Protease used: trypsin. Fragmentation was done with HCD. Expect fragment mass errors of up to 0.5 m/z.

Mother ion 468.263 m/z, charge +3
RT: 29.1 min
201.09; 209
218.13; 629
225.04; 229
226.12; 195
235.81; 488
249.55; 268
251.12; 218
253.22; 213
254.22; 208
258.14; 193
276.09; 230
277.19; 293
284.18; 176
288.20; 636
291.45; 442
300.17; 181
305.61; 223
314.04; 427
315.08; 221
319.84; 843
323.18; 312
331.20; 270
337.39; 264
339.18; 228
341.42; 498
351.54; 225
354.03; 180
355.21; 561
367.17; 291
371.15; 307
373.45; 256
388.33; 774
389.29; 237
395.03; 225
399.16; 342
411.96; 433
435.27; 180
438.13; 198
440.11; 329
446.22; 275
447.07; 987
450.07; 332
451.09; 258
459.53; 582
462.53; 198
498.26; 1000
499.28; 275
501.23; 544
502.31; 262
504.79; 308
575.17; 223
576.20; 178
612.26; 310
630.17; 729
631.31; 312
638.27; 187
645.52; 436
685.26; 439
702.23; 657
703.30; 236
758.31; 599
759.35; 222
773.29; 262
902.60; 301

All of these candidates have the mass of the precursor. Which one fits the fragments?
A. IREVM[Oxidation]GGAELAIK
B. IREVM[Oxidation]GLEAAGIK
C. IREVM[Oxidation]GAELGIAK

Which one? C, IREVM[Oxidation]GAELGIAK.

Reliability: 99%
Marked peaks: y2-NH3 at 201.09, y2 at 218.13, b4 2+ at 249.55, y5 2+ at 251.12, b5 2+ at 323.18, y3 at 331.20, b6 2+ or y7 2+ at 351.54, a3 at 371.15, y4 at 388.33, y4 M+1 at 389.29, b3 at 399.16, precursor-H2O 3+ at 462.53, b4 at 498.26, b4 M+1 at 499.28, y5 at 501.23, y6 at 630.17, y6 M+1 at 631.31, y12 2+ at 645.52, b6 at 702.23, b6 M+1 at 703.30, y8 at 758.31, y8 M+1 at 759.35, b7 at 773.29